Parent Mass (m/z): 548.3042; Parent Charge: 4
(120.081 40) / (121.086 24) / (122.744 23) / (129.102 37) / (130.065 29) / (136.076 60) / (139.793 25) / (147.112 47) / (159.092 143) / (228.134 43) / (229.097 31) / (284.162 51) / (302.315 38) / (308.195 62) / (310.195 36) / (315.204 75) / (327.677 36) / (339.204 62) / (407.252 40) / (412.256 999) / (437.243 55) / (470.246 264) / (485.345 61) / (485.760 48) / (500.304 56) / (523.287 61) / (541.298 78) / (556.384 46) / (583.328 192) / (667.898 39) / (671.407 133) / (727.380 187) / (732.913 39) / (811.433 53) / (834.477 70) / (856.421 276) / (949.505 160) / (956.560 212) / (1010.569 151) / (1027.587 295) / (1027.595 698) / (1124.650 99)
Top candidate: KFKPDLNLAPPIEWEPPAK [possible]; alternatively KFKPDLNLAPPLEWEPPAK [possible]
The sequence fits with Ile and with Leu.
Assignments, assuming the first: 120.081 is immonium F, 129.102 is y1-H2O, 147.112 is y1, 159.092 is immonium W, 228.134 is internal LN, 308.195 is internal PPI, 315.204 is y3, 412.256 is y4, 437.243 is internal PPIE, 523.287 is y5-H2O, 541.298 is y5, 667.898 is b12++, 727.380 is y6, 856.421 is y7, 949.505 is y17-NH3++, 956.560 is b8, 1010.569 is b9-NH3, 1027.595 is b9, 1124.650 is b10

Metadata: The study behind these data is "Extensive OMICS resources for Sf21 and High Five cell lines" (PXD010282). Species listed for the study: Spodoptera frugiperda and Trichoplusia ni. Conditions of this sample: strain: High Five; material: cells; extract: tryptic peptides, high pH reversed-phase prefractionated; method: MaxQuant Andromeda peak list, HCD FTMS. The peptides result from digestion with trypsin. Charge deconvolution was applied to those fragments whose charge was readable.